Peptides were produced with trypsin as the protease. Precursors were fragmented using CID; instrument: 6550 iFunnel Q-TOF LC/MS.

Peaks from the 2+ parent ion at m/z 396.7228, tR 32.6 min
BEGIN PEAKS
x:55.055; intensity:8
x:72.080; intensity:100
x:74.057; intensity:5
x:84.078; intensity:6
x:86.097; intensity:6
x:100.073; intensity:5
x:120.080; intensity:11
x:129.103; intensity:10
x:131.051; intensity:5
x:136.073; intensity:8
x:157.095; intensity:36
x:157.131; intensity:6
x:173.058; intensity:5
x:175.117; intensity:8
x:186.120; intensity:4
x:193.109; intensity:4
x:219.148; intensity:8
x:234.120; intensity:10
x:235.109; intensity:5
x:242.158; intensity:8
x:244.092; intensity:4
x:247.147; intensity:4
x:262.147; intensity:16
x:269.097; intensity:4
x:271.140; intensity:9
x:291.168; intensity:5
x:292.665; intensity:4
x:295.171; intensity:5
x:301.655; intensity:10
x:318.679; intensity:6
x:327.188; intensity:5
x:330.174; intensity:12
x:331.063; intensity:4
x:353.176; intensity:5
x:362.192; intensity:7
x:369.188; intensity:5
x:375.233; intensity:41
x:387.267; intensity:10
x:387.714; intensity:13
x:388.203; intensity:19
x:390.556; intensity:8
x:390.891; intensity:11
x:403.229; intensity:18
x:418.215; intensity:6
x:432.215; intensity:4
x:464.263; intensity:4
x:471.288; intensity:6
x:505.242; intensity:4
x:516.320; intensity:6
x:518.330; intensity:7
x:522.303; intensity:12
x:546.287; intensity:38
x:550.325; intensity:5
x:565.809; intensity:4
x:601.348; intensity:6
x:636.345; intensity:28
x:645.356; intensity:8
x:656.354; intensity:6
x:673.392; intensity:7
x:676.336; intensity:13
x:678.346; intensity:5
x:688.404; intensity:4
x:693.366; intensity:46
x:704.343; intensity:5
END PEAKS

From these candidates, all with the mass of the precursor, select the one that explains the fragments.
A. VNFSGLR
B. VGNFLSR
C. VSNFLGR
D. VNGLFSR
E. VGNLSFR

B, VGNFLSR. b and y ions matched to peaks: 3 for A, 10 for B, 2 for C, 5 for D and 7 for E.

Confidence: 0.99
Labelled peaks: imm(V) (72.080), y_6 (693.366), y_3 (375.233), b_2 (157.095), y_5 (636.345), parent-NH3++ (388.203), y_2 (262.147), parent-H2O++ (387.714), y_6-NH3 (676.336), y_4 (522.303), imm(F) (120.080), a_2 (129.103), b_3 (271.140), y_1 (175.117), imm(L/I) (86.097), y_5++ (318.679), b_4 (418.215)